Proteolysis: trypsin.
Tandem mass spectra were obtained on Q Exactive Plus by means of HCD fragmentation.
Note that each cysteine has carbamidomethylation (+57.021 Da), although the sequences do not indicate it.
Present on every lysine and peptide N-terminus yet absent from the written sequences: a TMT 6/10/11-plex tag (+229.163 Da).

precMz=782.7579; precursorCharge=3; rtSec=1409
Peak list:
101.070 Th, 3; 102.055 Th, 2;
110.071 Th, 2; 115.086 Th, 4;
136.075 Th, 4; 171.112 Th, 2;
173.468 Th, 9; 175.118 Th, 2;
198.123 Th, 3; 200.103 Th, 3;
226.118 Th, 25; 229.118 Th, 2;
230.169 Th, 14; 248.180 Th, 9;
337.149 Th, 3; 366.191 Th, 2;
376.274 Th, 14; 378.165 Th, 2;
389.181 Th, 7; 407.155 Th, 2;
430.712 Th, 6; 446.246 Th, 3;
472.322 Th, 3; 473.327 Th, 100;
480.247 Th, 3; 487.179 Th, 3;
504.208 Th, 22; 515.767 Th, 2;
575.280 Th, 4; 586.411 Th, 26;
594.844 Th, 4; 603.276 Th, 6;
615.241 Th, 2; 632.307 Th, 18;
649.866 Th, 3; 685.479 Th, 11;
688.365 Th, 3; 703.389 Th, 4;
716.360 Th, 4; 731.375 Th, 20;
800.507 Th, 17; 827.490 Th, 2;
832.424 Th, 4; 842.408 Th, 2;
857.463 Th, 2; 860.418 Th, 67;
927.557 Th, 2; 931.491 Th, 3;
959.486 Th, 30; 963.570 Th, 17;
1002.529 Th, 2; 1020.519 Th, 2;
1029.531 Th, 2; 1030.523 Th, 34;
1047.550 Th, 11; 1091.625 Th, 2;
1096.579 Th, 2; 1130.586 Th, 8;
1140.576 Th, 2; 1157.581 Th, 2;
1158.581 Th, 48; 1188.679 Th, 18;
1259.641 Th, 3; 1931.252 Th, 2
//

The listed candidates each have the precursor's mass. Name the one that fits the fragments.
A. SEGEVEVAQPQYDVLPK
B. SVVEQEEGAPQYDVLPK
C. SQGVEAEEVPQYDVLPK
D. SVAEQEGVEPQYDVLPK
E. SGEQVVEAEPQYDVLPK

Candidate A. Number of matched b and y ions: 16 for A, 11 for B, 10 for C, 11 for D and 11 for E.

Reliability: near certain
Annotation: y1 at 376.274, y2 at 473.327, y3 at 586.411, y4 at 685.479, y5 at 800.507, y6 at 963.570, y7 at 1091.625, y8 at 1188.679, y8++ at 594.844, b2 at 446.246, b4 at 632.307, b5 at 731.375, b6 at 860.418, b7 at 959.486, b8 at 1030.523, b9 at 1158.581, y9-H2O++ at 649.866, b6-H2O at 842.408, b9-H2O at 1140.576, a6 at 832.424, a7 at 931.491, a8 at 1002.529, a9 at 1130.586, int VA at 171.112, int QP-CO at 198.123, int AQ at 200.103, int QP at 226.118, int EV at 229.118, int YDV at 378.165, int PQY at 389.181, int QYD at 407.155, int PQYD at 504.208, int PQYDV at 603.276, int PQYDVL at 716.360, imm(Q) at 101.070, imm(E) at 102.055, imm(Y) at 136.075, tag ion at 230.169